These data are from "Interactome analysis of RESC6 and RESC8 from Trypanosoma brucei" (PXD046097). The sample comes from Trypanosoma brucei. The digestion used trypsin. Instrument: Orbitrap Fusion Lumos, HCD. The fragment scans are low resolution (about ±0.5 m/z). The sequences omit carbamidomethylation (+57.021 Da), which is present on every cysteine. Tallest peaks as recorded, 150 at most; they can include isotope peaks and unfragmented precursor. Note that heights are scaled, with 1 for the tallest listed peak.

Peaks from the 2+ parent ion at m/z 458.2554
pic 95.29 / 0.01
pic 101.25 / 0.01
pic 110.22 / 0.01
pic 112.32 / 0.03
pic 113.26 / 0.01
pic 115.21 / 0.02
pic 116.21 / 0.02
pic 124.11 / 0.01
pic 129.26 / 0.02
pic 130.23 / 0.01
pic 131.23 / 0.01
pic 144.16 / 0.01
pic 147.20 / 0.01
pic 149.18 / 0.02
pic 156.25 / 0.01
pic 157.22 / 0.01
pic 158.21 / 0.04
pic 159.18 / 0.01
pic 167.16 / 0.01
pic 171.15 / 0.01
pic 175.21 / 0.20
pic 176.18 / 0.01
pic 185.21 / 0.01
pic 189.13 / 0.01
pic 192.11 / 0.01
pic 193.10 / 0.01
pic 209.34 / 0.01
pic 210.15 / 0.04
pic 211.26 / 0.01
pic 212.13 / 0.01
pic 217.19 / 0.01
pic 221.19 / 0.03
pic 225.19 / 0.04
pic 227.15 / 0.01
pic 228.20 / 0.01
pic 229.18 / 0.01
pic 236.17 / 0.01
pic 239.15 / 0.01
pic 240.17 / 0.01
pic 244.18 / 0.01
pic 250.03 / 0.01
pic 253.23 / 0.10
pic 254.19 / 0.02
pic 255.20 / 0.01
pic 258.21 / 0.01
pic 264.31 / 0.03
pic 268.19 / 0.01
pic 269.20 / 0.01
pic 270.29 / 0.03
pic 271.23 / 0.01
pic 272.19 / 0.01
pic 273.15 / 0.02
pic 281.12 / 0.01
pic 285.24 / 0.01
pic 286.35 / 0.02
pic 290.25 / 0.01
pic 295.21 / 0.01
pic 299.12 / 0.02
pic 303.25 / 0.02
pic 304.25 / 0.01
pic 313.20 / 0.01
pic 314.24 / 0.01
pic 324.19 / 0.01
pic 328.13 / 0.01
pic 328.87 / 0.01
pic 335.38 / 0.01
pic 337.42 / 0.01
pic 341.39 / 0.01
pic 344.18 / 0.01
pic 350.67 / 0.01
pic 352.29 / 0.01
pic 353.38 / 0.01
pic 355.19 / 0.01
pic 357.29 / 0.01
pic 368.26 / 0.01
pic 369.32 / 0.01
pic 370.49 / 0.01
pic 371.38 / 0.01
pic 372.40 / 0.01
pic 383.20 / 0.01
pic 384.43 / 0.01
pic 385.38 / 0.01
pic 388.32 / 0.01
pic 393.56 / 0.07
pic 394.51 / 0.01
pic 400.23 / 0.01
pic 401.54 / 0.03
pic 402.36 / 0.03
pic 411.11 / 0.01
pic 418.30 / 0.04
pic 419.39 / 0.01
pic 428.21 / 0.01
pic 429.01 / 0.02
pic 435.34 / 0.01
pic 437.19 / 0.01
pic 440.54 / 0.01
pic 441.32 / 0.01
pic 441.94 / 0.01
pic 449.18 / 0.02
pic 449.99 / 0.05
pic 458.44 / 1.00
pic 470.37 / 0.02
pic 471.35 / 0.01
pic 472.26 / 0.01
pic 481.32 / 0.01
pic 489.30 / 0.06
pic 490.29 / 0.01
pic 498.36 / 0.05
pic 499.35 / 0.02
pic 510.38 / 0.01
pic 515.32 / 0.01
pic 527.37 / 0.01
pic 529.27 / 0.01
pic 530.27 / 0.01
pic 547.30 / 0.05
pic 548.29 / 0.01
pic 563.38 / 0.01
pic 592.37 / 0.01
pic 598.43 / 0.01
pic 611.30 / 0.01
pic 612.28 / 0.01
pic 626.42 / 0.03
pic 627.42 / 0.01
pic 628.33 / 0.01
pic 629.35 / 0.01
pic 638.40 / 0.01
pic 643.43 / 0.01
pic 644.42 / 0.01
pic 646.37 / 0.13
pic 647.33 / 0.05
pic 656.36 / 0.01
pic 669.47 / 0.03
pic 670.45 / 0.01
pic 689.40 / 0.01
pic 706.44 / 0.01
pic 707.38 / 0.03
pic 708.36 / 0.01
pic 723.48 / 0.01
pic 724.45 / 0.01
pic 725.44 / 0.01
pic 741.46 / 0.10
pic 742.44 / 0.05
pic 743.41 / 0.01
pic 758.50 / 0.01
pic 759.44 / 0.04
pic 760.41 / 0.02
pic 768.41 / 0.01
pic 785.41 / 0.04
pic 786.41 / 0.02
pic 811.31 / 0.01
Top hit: LRVEQDR, 0.99
Modified residues: none
Molecular formula: C37H66N14O13
Calculated monoisotopic mass: 914.4934 Da
Precursor error: +3.1 ppm
Matched intensity: 30%
Cleavages seen: 5 of 6
From protein: Uncharacterized protein (Tb10.26.0630, Q389K6)
Protein positions: 1136-1142
Organism: Trypanosoma brucei
Neutral mass: 914.496 Da
Stretches of unproven order: L1-R2
Ion assignments: 175.21 [y1], 253.23 [b2-NH3], 270.29 [b2], 273.15 [y2-NH3], 290.25 [y2], 352.29 [b3-NH3], 369.32 [b3], 418.30 [y3], 419.39 [y3 13C], 449.18 [precursor-H2O^2+], 470.37 [a4], 481.32 [b4-NH3], 498.36 [b4], 499.35 [b4 13C], 529.27 [y4-H2O], 547.30 [y4], 548.29 [y4 13C], 626.42 [b5], 627.42 [b5 13C], 646.37 [y5], 647.33 [y5 13C], 723.48 [b6-H2O], 724.45 [b6-NH3], 725.44 [b6-NH3 13C], 741.46 [b6], 742.44 [b6 13C], 785.41 [y6-NH3], 786.41 [y6-NH3 13C]